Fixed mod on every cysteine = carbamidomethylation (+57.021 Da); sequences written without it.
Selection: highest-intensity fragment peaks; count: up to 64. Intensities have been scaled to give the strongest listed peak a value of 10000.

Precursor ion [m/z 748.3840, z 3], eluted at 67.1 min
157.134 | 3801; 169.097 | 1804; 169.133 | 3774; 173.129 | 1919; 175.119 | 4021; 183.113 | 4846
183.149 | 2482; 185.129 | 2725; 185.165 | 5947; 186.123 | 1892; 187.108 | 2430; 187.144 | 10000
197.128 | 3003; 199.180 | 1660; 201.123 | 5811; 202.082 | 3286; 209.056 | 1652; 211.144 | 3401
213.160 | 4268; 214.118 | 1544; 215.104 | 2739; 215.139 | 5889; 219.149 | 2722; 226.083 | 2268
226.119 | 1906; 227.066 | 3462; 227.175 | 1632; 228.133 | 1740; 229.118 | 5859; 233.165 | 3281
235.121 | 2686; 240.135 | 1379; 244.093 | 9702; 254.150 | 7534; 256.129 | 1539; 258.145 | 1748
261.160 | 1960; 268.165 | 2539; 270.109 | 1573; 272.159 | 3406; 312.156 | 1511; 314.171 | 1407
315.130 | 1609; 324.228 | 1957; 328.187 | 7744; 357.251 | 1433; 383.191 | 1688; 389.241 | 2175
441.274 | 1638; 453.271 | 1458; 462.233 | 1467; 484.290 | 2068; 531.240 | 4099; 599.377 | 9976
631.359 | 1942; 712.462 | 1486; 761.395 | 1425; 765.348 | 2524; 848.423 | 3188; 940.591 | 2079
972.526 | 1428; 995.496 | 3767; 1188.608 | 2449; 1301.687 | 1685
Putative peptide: DQASNVDVLLTDANGVFHSIK (fairly high, 90%)
PTMs: none; Chemical formula: C97H155N27O34; Backbone bonds with an ion: 7 of 20; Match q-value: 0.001; Observed mass: 2242.130 Da; Residues whose order the peaks leave open: D1-Q2, S4-L9, T11-D12, A13-V16, H18-K21
Peaks accounted for:
b2-H2O: 226.083
b2-NH3: 227.066
b2: 244.093
b3: 315.130
y4: 484.290
y5: 631.359
y9: 972.526
y11: 1188.608
y12: 1301.687

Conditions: Cleavage enzyme: trypsin. Fragmentation mode: HCD.